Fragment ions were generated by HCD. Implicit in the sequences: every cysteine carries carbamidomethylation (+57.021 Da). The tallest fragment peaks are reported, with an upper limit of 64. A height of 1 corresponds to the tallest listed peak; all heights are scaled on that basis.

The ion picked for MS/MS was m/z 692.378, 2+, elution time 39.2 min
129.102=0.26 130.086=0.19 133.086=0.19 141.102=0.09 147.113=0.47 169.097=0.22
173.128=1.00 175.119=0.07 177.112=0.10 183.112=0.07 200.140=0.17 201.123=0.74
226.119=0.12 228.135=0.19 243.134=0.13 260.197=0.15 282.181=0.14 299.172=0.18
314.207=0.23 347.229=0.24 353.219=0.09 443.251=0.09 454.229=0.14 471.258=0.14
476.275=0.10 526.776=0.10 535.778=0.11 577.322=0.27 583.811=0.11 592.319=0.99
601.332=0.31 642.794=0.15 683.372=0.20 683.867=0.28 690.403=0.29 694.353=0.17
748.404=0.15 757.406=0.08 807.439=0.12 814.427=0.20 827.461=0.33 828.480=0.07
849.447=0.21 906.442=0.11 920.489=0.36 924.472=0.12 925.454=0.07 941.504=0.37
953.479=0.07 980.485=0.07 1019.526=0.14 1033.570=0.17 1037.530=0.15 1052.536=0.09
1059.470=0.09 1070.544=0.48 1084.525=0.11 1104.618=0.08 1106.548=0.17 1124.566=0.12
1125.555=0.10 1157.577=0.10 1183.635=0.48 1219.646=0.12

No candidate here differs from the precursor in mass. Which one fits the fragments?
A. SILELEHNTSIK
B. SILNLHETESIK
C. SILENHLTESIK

SILENHLTESIK, listed as C. The number of matched b and y ions is 14 for A, 14 for B and 20 for C.

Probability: 99%
Marked peaks:
ion	m/z
y(1)	147.11
y(2)	260.20
y(3)	347.23
y(4)	476.28
y(5)	577.32
y(6)	690.40
y(7)	827.46
y(8)	941.50
y(8)(2+)	471.26
y(9)	1070.54
y(9)(2+)	535.78
y(10)	1183.64
y(10)(2+)	592.32
b(2)	201.12
b(3)	314.21
b(4)	443.25
b(6)	694.35
b(7)	807.44
b(9)	1037.53
b(10)	1124.57
y(1)-H2O	129.10
y(1)-NH3	130.09
y(8)-NH3	924.47
y(9)-H2O	1052.54
y(9)-H2O(2+)	526.78
y(10)-NH3(2+)	583.81
b(2)-H2O	183.11
b(9)-H2O	1019.53
b(10)-H2O	1106.55
b(11)-H2O	1219.65
a(2)	173.13
precursor-H2O(2+)	683.37
precursor-NH3(2+)	683.87
int LE	243.13